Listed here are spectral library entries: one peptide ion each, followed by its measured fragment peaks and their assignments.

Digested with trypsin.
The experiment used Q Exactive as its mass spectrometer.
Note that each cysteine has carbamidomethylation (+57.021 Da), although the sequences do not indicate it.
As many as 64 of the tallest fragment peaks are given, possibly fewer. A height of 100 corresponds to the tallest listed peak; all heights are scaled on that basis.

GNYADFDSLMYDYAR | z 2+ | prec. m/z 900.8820
{127.049, 7} {129.102, 3}
{136.076, 68}(imm Y) {155.045, 6}(b_2-NH3)
{172.072, 30}(b_2) {175.119, 15}(y_1)
{207.113, 7}(internal-YA-CO) {226.119, 3}
{235.108, 10}(internal-YA) {246.156, 5}(y_2)
{263.103, 4}(internal-DF) {274.119, 3}
{279.098, 3}(internal-YD) {290.114, 19}
{307.140, 6}(a_3) {316.130, 3}
{316.151, 2}(internal-DSL) {318.109, 7}(b_3-NH3)
{332.125, 3} {335.135, 28}(b_3)
{350.135, 16}(internal-YAD) {359.176, 3}
{361.150, 12} {369.179, 2}
{378.130, 2}(internal-DFD) {389.146, 9}(b_4-NH3)
{392.193, 3}(y_3-NH3) {403.198, 3}
{406.173, 3}(b_4) {409.220, 52}(y_3)
{410.139, 3}(internal-MYD) {431.193, 4}
{447.153, 3} {457.252, 3}
{458.168, 6} {473.272, 13}
{486.163, 2} {491.174, 3}
{503.190, 2}(b_5-H2O) {504.174, 3}(b_5-NH3)
{507.221, 3}(y_4-NH3) {524.248, 16}(y_4)
{604.314, 3} {670.286, 3}(y_5-NH3)
{687.311, 30}(y_5) {760.403, 3}
{818.351, 52}(y_6) {931.436, 27}(y_7)
{972.483, 12} {1000.451, 5}(y_8-H2O)
{1018.467, 100}(y_8) {1115.484, 3}(y_9-H2O)
{1116.473, 8}(y_9-NH3) {1130.556, 5}
{1133.494, 72}(y_9) {1147.492, 3}
{1246.557, 4} {1262.547, 4}(y_10-H2O)
{1280.564, 66}(y_10) {1377.576, 2}(y_11-H2O)
{1378.567, 4}(y_11-NH3) {1395.590, 84}(y_11)
{1466.625, 45}(y_12) {1546.169, 4}
Probability correct: 99%

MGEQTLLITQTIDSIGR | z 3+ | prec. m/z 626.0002
{129.102, 14} {130.087, 11}
{136.076, 8} {147.113, 14}
{169.134, 12} {175.119, 12}(y_1)
{187.144, 12}(internal-TL-CO) {189.070, 6}(b_2)
{197.129, 19}(internal-TL-H2O) {198.752, 14}
{212.103, 10} {215.139, 15}(internal-TL)
{227.176, 9}(internal-LL) {232.141, 8}(y_2)
{233.165, 56} {246.182, 19}
{261.160, 14} {310.213, 6}(internal-TLL-H2O)
{313.151, 5} {315.131, 7}(internal-GEQ)
{317.176, 9} {318.113, 6}(b_3)
{325.188, 6} {328.222, 10}(internal-TLL)
{345.225, 5}(y_3) {391.207, 6}
{432.257, 63}(y_4) {439.257, 7}
{442.303, 29} {459.220, 17}
{514.235, 6} {529.268, 9}
{530.261, 6}(y_5-NH3) {547.220, 6}(b_5)
{547.284, 90}(y_5) {565.349, 9}
{597.271, 6} {624.339, 6}
{642.293, 21}(b_6-H2O) {642.350, 7}
{660.304, 19}(b_6) {660.370, 65}(y_6)
{755.374, 14}(b_7-H2O) {761.417, 100}(y_7)
{773.386, 23}(b_7) {850.517, 6}
{871.468, 19}(y_8-H2O) {872.450, 26}(y_8-NH3)
{889.475, 40}(y_8) {972.514, 28}(y_9-H2O)
{990.522, 51}(y_9) {1032.460, 20}
{1060.452, 36} {1085.597, 11}(y_10-H2O)
{1103.600, 10}(y_10) {1145.541, 28}
{1173.536, 70} {1198.681, 7}(y_11-H2O)
{1341.662, 12} {1369.660, 22}
{1440.726, 10} {1468.712, 6}
{1564.942, 8} {1614.833, 45}
Probability correct: 99%

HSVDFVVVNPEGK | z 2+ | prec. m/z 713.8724
{110.072, 95}(imm H) {120.081, 10}(imm F)
{129.102, 31}(y_1-H2O) {130.086, 14}(y_1-NH3)
{136.076, 11} {147.113, 28}(y_1)
{173.128, 16} {197.104, 11}(a_2)
{199.108, 6}(internal-PE-CO) {201.123, 12}
{204.134, 41}(y_2) {207.088, 7}(b_2-H2O)
{218.150, 14} {225.098, 52}(b_2)
{227.103, 12}(internal-PE) {229.118, 20}
{248.161, 10} {258.146, 7}
{262.119, 12} {276.146, 12}
{284.125, 10}(internal-PEG) {289.187, 19}
{302.099, 10} {315.167, 8}(y_3-H2O)
{324.169, 8}(b_3) {362.171, 12}(internal-VDF)
{392.958, 7} {394.178, 8}
{394.210, 7} {397.189, 10}
{412.220, 12}(y_4-H2O) {415.183, 13}
{430.230, 100}(y_4) {439.193, 21}(b_4)
{452.250, 7} {461.241, 14}(internal-VDFV)
{468.224, 18} {509.273, 11}
{527.248, 10}(y_5-NH3) {539.265, 8}
{541.261, 7} {544.272, 34}(y_5)
{558.267, 10}(a_5) {560.310, 8}
{586.263, 27}(b_5) {643.342, 20}(y_6)
{657.332, 11}(a_6) {667.320, 19}(b_6-H2O)
{685.330, 58}(b_6) {742.409, 22}(y_7)
{766.387, 24}(b_7-H2O) {784.400, 46}(b_7)
{835.435, 13} {841.480, 12}(y_8)
{865.461, 9}(b_8-H2O) {883.468, 19}(b_8)
{899.431, 19} {979.503, 10}(b_9-H2O)
{988.549, 9}(y_9) {997.513, 25}(b_9)
{1103.573, 17}(y_10) {1202.641, 27}(y_11)
{1289.673, 22}(y_12) {1408.722, 36}
Probability correct: 99%

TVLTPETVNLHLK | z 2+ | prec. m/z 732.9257
{101.071, 2} {110.071, 3}(imm H)
{147.113, 2}(y_1) {171.113, 1}(internal-TP-CO)
{173.129, 31}(a_2) {187.144, 4}(internal-LT-CO)
{199.108, 4}(internal-TP) {201.123, 35}(b_2)
{215.139, 9}(internal-LT) {227.103, 4}(internal-PE)
{240.134, 1} {251.151, 4}(internal-LH)
{257.197, 3} {260.197, 3}(y_2)
{276.155, 2} {284.161, 1}
{296.197, 2}(b_3-H2O) {310.140, 1}(internal-TPE-H2O)
{314.207, 12}(b_3) {327.167, 2}
{328.150, 3}(internal-TPE) {345.176, 2}
{365.192, 2}(internal-NLH) {389.239, 1}
{397.257, 10}(y_3) {415.256, 4}(b_4)
{422.240, 1} {476.270, 2}
{478.278, 1}(internal-NLHL) {510.340, 4}(y_4)
{515.281, 2} {526.302, 1}
{541.260, 2}(internal-PETVN) {565.311, 2}
{623.863, 1}(y_11-H2O^2+) {624.383, 9}(y_5)
{626.351, 4} {636.336, 1}
{654.346, 5}(internal-PETVNL) {690.355, 2}
{715.400, 1} {723.451, 5}(y_6)
{755.393, 1} {763.411, 6}
{773.395, 2} {791.404, 13}
{824.499, 17}(y_7) {876.496, 3}
{892.450, 2} {904.489, 13}
{922.499, 1} {935.531, 3}(y_8-H2O)
{953.541, 10}(y_8) {1005.541, 5}
{1032.585, 7}(y_9-H2O) {1033.575, 3}(y_9-NH3)
{1050.595, 100}(y_9) {1107.613, 2}
{1118.616, 2} {1133.624, 2}(y_10-H2O)
{1151.644, 20}(y_10) {1161.628, 1}
{1246.707, 2}(y_11-H2O) {1264.726, 11}(y_11)
Probability correct: 99%